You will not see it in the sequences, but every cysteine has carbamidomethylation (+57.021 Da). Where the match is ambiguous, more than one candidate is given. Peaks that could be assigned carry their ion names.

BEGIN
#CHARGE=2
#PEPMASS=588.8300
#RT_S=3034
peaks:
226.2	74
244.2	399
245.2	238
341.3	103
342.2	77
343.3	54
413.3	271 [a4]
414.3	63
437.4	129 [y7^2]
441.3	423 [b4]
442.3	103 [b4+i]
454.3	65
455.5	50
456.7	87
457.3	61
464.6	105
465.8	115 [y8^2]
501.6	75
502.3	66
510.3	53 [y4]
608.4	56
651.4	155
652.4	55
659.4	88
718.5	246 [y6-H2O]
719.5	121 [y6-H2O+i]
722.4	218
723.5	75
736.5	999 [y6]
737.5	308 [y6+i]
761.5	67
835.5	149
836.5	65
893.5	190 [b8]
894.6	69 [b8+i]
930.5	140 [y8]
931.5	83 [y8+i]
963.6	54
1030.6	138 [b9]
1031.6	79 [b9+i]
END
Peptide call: VFGHPELLHK (high, 99%)
Mods: none; Chemical formula: C56H85N15O13

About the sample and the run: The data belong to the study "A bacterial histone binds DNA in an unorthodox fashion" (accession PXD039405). Sample details: organism: Bdellovibrio bacteriovorus; material: cells; extract: sucrose gradient top fraction (soluble cytosolic proteins); method: LTQ Orbitrap Velos, CID, 120 min stepped gradient. Cleaved with trypsin. Fragmentation was carried out by CID. Low-resolution MS/MS; allow 0.5 m/z on fragment masses.